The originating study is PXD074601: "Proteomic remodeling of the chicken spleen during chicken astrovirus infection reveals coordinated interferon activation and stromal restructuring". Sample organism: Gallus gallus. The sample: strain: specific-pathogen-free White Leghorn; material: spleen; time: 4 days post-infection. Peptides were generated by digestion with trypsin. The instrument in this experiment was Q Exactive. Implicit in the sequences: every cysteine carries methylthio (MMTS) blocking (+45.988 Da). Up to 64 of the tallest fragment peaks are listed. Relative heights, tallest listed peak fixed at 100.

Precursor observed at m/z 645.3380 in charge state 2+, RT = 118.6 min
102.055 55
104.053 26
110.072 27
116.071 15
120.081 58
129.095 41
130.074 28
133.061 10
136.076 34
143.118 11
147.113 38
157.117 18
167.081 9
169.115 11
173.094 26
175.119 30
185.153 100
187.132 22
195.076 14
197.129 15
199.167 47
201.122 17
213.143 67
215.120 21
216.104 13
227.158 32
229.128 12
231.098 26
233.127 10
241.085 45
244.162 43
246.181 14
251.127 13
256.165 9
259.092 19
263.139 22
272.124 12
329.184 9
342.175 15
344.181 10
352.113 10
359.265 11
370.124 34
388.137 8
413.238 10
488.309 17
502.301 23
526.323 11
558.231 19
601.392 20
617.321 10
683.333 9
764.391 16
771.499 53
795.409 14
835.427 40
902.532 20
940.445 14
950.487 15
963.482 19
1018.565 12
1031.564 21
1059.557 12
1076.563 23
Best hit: EEEMGLIELVK
Assignment confidence: 99%
Mods: none
Precursor mass error: +2.3 ppm
Matched intensity: 27%
Protein match: Rho GTPase-activating protein 24 (ARHGAP24, A0A8V0XM50)
Precursor neutral mass: 1288.661 Da
Residues the ladder does not order: G5-L6
Peak identities:
y1 147.11
y2 246.18
y3 359.27
y4 488.31
y5 601.39
y7 771.50
y8 902.53
b2 259.09
b3 388.14
b2-H2O 241.09
b3-H2O 370.12
a1 102.06
a2 231.10
GLIE internal 413.24
Imm-M 104.05